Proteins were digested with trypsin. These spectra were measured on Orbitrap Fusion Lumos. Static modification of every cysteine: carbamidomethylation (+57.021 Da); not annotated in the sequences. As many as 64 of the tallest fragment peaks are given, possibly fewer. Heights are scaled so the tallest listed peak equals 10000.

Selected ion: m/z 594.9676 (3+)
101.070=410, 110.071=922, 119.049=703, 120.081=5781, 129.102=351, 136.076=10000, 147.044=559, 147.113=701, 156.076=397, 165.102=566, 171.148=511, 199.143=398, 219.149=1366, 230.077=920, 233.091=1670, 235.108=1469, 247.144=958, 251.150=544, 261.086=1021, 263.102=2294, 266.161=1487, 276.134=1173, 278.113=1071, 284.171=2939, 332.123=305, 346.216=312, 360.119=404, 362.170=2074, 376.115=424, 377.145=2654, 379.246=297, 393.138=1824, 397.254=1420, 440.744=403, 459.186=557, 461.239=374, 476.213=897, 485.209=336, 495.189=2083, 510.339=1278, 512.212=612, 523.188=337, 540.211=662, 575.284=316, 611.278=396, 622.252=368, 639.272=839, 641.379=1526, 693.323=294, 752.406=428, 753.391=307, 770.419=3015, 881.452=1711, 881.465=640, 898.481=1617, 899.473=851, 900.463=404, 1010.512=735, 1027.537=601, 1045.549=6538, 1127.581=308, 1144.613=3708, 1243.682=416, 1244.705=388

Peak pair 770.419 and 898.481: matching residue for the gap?
Observed 128.062, residue mass 128.059, matched to glutamine (Q).

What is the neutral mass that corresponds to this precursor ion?
Evaluating 3 × (m/z − 1.00728) gives 1781.881 Da.

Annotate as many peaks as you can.
147.113 → y1+
284.171 → y2+
397.254 → y3+
510.339 → y4+
641.379 → y5+
770.419 → y6+
898.481 → y7+
1045.549 → y8+
1144.613 → y9+
1243.682 → y10+
753.391 → y12++
278.113 → b2+
393.138 → b3+
540.211 → b4+
639.272 → b5+
129.102 → y1-H2O+
266.161 → y2-H2O+
379.246 → y3-H2O+
752.406 → y6-H2O+
881.452 → y7-NH3+
440.744 → y7-H2O++
1027.537 → y8-H2O+
1127.581 → y9-NH3+
261.086 → b2-NH3+
376.115 → b3-NH3+
523.188 → b4-NH3+
622.252 → b5-NH3+
512.212 → a4+
611.278 → a5+
171.148 → VV-CO internal
199.143 → VV internal
219.149 → FV-CO internal
230.077 → ND internal
235.108 → DF-CO internal
247.144 → FV internal
251.150 → LH internal
263.102 → DF internal
276.134 → FQ internal
362.170 → DFV internal
377.145 → NDF internal
461.239 → DFVV internal
476.213 → NDFV internal
101.070 → immonium Q
110.071 → immonium H
120.081 → immonium F
136.076 → immonium Y

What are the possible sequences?
YNDFVVFQEMLLHK
Confidence: near certain, 99%

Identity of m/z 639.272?
At m/z 639.272 the ion is b5+, which denotes the first 5 residues (YNDFV), charge 1+.

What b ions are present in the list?
b2, b3, b4 and b5.

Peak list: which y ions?
y1, y2, y3, y4, y5, y6, y7, y8, y9, y10 and y12.

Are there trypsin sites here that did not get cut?
Zero.